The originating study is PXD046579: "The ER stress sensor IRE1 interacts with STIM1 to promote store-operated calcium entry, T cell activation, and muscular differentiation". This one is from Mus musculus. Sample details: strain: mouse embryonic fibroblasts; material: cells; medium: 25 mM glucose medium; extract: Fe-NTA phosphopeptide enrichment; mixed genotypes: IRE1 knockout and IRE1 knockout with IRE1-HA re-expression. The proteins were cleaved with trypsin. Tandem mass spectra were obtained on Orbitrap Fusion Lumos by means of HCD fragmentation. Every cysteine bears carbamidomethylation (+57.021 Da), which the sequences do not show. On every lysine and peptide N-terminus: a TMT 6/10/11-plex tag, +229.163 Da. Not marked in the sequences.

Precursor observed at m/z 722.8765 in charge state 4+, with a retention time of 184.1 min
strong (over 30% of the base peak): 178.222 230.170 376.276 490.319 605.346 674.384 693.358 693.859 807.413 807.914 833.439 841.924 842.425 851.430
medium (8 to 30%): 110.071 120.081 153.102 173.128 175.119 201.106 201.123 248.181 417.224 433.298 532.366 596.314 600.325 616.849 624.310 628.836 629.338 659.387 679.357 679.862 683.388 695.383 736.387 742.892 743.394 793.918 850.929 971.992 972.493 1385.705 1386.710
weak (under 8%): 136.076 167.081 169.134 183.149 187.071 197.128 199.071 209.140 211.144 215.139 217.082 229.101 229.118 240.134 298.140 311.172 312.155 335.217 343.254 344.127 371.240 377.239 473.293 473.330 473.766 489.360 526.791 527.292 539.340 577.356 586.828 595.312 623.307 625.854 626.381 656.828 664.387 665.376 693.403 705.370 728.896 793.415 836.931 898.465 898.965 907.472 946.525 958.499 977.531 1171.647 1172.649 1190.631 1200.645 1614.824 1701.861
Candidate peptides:
1) IREYFGGFGEVESIELPMDNK (prob. 99%)
Modifications: only the fixed ones
Elemental formula: C125[13C]8H204N28[15N]2O39S
Precursor error: -2.2 ppm
Matched intensity: 66%
Backbone bonds with an ion: 15 of 20
Protein: Heterogeneous nuclear ribonucleoprotein D0 (Hnrnpd, Q60668)
Position in protein: 198-218
Protein's organism: Mus musculus
Observed mass: 2887.477 Da
Ion assignments: 376.276 [y1], 490.319 [y2], 605.346 [y3], 736.387 [y4], 833.439 [y5], 417.224 [y5 2+], 946.525 [y6], 473.766 [y6 2+], 343.254 [b1], 526.791 [b7 2+], 600.325 [b8 2+], 628.836 [b9 2+], 1385.705 [b10], 693.358 [b10 2+], 742.892 [b11 2+], 807.413 [b12 2+], 850.929 [b13 2+], 907.472 [b14 2+], 971.992 [b15 2+], 473.293 [y2-NH3], 629.338 [y9-H2O 2+], 1386.710 [y10-H2O], 693.859 [y10-H2O 2+], 743.394 [y11-H2O 2+], 1614.824 [y12-H2O], 807.914 [y12-H2O 2+], 841.924 [b13-H2O 2+], 898.465 [b14-H2O 2+], 898.965 [b14-NH3 2+], 173.128 [int SI-CO], 183.149 [int LP-CO], 187.071 [int GE], 199.071 [int ES-H2O], 201.106 [int PM-CO], 201.123 [int SI], 211.144 [int LP], 217.082 [int ES], 229.101 [int PM], 229.118 [int EV], 344.127 [int PMD], 120.081 [imm F], 136.076 [imm Y], 230.170 [tag ion], 527.292 [b7 2+ iso1], 842.425 [b13-H2O 2+ iso1], 851.430 [b13 2+ iso1], 972.493 [b15 2+ iso1]